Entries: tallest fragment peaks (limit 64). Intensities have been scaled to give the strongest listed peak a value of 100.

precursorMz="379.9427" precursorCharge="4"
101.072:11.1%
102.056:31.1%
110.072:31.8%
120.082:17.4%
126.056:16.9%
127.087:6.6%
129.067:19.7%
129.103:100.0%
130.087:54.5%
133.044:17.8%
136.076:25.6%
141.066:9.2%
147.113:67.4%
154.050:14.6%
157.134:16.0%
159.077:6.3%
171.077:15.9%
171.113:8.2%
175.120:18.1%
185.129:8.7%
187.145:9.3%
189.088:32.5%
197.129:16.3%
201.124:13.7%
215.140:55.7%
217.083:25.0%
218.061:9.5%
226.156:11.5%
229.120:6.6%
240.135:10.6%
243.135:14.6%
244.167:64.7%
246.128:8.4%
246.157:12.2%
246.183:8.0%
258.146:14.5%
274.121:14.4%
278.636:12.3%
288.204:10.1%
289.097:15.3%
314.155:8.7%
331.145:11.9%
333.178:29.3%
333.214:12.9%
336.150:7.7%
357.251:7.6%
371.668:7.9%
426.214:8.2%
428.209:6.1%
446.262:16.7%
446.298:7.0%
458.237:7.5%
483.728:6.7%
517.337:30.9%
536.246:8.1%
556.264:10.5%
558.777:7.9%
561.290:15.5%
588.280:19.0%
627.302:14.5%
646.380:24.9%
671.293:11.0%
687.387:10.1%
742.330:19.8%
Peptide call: SEIAHRFN(deam)DLGEK (confidence 85%) or something else (confidence 15%)
Chemical formula: C65H101N19O23 | Explained intensity: 39% | Bond coverage: 6 of 12 | Protein match: Albumin (ALB, P35747) | Species: Equus caballus | Order not shown by the fragments: S1-E2, I3-A4, H5-N8, G11-E12
What each peak is: 129.103 = y1-H2O, 147.113 = y1, 130.087 = y1-NH3, 189.088 = a2, 110.072 = immonium H, 102.056 = immonium E, 333.178 = y3, 217.083 = b2, 120.082 = immonium F, 446.262 = y4, 561.290 = y5, 258.146 = y2-H2O, 556.264 = internal-HRFN(deam), 536.246 = b9++, 558.777 = y9++

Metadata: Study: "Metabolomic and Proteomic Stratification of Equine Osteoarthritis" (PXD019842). Species sampled: Equus caballus. Protease for the digest: trypsin. MS used: Q Exactive.